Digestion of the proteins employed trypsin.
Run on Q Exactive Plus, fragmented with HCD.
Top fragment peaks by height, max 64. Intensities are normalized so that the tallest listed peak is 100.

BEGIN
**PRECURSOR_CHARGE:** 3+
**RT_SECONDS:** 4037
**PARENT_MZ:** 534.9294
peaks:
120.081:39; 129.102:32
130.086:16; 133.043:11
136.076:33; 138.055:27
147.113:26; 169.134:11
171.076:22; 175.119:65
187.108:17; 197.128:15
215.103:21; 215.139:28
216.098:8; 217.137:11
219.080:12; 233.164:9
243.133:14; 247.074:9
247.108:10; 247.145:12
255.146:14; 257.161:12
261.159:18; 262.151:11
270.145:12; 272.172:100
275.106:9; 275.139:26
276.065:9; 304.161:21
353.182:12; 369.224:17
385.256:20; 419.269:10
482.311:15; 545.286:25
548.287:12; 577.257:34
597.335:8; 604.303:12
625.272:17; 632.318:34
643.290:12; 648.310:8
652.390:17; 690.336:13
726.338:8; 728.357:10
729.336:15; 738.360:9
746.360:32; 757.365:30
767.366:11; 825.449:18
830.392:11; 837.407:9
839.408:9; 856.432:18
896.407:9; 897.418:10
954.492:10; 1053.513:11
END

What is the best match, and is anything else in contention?
LMHSSSLTNSC(cam)IPR
Est. probability: 99%

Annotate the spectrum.
133.043 imm C(cam)
175.119 y1
217.137 a2
255.146 y2-17
272.172 y2
385.256 y3
545.286 y4
625.272 b6-18
632.318 y5
643.290 b6
728.357 y6-18
729.336 y6-17
738.360 b7-18
746.360 y6
839.408 b8-18